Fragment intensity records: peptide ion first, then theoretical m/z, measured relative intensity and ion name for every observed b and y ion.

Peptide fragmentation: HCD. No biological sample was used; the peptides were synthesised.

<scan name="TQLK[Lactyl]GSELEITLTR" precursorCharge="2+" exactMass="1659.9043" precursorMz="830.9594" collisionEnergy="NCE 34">
<m_z>175.119 230.114 276.167 343.198 389.251 490.298 543.314 600.335 603.382 659.864 687.367 716.406 732.425 845.509 974.552 1061.584 1118.605 1318.721 1431.805</m_z>
<I>13 65 4 15 3 10 3 1 11 3 1 1 10 15 11 14 100 47 36</I>
<assignment>"y1" "b2" "y2" "b3" "y3" "y4" "b4" "b5" "y5" "y11++" "b6" "y12++" "y6" "y7" "y8" "y9" "y10" "y11" "y12"</assignment>
</scan>

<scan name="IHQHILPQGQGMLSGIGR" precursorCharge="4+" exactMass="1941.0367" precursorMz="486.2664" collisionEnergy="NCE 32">
<m_z>175.119 201.627 232.140 245.143 251.150 258.638 301.685 315.180 342.194 345.224 367.205 371.722 379.209 384.881 402.246 403.888 420.248 484.277 489.278 512.788 516.268 533.280 576.817 600.811 602.362 605.328 629.352 657.353 670.848 727.390 733.403 742.436 770.906 790.424 799.417 967.547 975.504 1024.569 1209.649</m_z>
<I>16 2 16 12 65 2 7 9 6 10 1 18 8 4 46 7 4 23 100 8 12 1 3 5 59 71 15 9 4 5 2 38 3 7 4 4 1 3 2</I>
<assignment>"y1" "y4++" "y2" "y5++" "b2" "b4++" "y6++" "b5++" "b9+++" "y3" "y7++" "b6++" "b3" "b10+++" "y4" "b11+++" "b7++" "b8++" "y5" "b9++" "b4" "b15+++" "b10++" "y12++" "y6" "b11++" "b5" "y13++" "b12++" "b13++" "y7" "b6" "b14++" "y8" "b15++" "b8" "y10" "b9" "b11"</assignment>
</scan>

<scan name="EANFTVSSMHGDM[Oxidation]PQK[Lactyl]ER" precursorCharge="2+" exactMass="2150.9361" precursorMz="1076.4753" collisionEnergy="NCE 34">
<m_z>175.119 201.087 304.162 315.130 462.198 504.278 563.246 593.269 729.389 745.822 876.424 1048.473 1185.532 1276.526 1316.572 1490.636</m_z>
<I>46 12 16 80 28 21 28 16 100 23 42 51 43 22 18 38</I>
<assignment>"y1" "b2" "y2" "b3" "b4" "y3" "b5" "y9++" "y5" "y12++" "y6" "y8" "y9" "b12" "y10" "y12"</assignment>
</scan>

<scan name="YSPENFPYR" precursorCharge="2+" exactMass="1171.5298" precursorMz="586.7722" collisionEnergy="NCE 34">
<m_z>175.119 251.103 338.182 413.198 435.235 461.725 505.241 582.303 696.346 825.389 922.442 1009.474</m_z>
<I>100 10 6 7 36 38 5 22 68 54 76 8</I>
<assignment>"y1" "b2" "y2" "y6++" "y3" "y7++" "y8++" "y4" "y5" "y6" "y7" "y8"</assignment>
</scan>

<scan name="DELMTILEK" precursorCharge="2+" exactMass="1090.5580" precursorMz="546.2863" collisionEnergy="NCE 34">
<m_z>147.113 245.077 276.155 358.161 389.239 502.324 603.371 734.412 847.496</m_z>
<I>49 100 20 13 37 11 62 52 29</I>
<assignment>"y1" "b2" "y2" "b3" "y3" "y4" "y5" "y6" "y7"</assignment>
</scan>